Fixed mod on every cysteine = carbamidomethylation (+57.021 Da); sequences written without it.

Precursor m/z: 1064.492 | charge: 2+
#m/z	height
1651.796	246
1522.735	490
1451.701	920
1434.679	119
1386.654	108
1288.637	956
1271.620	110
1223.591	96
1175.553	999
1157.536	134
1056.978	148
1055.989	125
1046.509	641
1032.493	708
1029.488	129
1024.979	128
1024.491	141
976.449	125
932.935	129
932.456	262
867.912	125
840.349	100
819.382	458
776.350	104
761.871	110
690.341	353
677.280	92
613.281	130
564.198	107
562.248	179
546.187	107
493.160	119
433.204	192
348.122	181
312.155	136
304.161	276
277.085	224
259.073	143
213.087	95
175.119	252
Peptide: LSEM(+15.99)EAYLENIEKEEER - 99%
Mods: oxidation on M4; Molecular formula: C89H142N22O36S; Share of listed intensity explained: 81%; Protein match: U3 small nucleolar ribonucleoprotein protein MPP10 (MPHOSPH10, O00566); Residues: 207-223; Protein's organism: Homo sapiens; Observed mass: 2126.969 Da
Ions assigned:
mz,ion
1175.553,y(9)
1288.637,y(10)
1451.701,y(11)
1032.493,p-CH4SO²⁺
1046.509,y(8)
1522.735,y(12)
819.382,y(6)
690.341,y(5)
304.161,y(2)
175.119,y(1)
277.085,internal EM(+15.99)
433.204,y(3)
348.122,internal M(+15.99)EA
562.248,y(4)
259.073,internal EM(+15.99)-H2O
312.155,b(3)-H2O
1157.536,y(9)-H2O
613.281,b(6)-CH4SO
1029.488,y(8)-NH3
493.160,internal SEM(+15.99)E
1434.679,y(11)-NH3
761.871,y(12)²⁺
1271.620,y(10)-NH3
776.350,b(7)-CH4SO
840.349,b(7)
677.280,b(6)

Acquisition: Source organism: Homo sapiens. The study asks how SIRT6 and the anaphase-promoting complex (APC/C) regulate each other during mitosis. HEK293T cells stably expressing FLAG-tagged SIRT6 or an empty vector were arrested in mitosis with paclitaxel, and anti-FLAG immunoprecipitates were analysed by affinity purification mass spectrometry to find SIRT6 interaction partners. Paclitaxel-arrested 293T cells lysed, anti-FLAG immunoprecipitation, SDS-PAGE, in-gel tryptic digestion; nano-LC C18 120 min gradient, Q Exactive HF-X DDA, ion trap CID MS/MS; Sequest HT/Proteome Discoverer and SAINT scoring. Recorded for this sample: strain: HEK293T; material: cells; treatment: paclitaxel (mitotic arrest); time: mitosis; medium: DMEM with 10% fetal bovine serum; extract: anti-FLAG immunoprecipitation, in-gel digest. Digest: trypsin. Fragmentation by HCD.